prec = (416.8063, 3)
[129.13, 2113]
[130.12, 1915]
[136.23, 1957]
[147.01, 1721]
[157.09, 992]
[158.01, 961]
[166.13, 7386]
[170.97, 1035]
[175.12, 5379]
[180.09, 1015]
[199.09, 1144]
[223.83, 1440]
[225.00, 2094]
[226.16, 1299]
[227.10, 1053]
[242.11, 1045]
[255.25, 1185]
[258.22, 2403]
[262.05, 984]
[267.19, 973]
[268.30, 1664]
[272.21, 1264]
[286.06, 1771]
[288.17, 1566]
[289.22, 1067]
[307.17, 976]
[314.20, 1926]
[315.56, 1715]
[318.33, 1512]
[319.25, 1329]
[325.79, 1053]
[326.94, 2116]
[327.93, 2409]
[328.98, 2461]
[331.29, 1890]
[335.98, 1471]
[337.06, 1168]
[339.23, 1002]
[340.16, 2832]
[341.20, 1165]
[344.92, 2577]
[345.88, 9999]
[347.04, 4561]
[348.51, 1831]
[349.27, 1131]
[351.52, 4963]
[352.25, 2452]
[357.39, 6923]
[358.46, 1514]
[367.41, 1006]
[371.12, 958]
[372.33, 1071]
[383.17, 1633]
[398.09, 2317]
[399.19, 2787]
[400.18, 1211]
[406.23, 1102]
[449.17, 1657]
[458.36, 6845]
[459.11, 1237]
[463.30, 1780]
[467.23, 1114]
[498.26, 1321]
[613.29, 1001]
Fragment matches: 175.12: y1 +R | 331.29: y2 +R | 166.13: y2^2 | 613.29: y4 +S(ph)D | 307.17: y4^2 | 225.00: b2 +HS | 340.16: b3 +D
What it could be:
1. HSDT(ph)DS(ph)DRR	0.90
2. HS(ph)DTDS(ph)DRR	0.05
Modified residues: phosphorylation on T4 and phosphorylation on S6; Monoisotopic mass: 1247.3969 Da; Error: +0.1 ppm; Protein match: Translocation protein SEC62 (Sec62, Q8BU14); Location: 340-348; Species: Mus musculus; Measured neutral mass: 1247.397 Da

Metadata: Biological source: Mus musculus. Instrument: Orbitrap Fusion Lumos. The fragment scans are low resolution (about ±0.5 m/z).